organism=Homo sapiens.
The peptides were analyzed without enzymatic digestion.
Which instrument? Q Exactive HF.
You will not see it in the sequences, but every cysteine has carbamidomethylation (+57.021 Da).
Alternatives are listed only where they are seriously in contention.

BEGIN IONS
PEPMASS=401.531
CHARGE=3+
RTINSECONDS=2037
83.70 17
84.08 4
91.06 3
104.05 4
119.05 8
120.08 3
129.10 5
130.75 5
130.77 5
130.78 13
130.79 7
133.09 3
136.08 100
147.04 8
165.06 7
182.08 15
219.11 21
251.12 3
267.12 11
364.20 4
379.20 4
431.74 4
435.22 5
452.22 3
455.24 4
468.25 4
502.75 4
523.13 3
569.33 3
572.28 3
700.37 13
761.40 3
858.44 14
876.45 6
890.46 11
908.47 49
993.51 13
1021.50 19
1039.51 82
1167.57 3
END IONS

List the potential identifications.
YMFRHKGTY (prob. 0.99)

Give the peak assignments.
y1 (182.08), y4 (468.25), y6 (761.40), y7 (908.47), y8 (1039.51), b8 (1021.50), y7-H2O (890.46), b7-NH3 2+ (452.22), b8-NH3 2+ (502.75), a2 (267.12), a8 (993.51), int(MFR) (435.22), int(FRHK) (569.33), int(MFRH) (572.28), immonium K-NH3 (84.08), immonium M (104.05), immonium F (120.08), immonium Y (136.08)

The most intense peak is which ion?
The peak at m/z 136.08 comes from immonium Y, that is, the immonium ion of tyrosine.

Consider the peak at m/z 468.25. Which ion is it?
For m/z 468.25, the assignment is y4: the last 4 residues (KGTY), charge 1+.

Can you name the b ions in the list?
b8.

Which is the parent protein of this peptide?
Contactin-associated protein-like 2 (CNTNAP2, Q9UHC6), residues 1285 to 1293.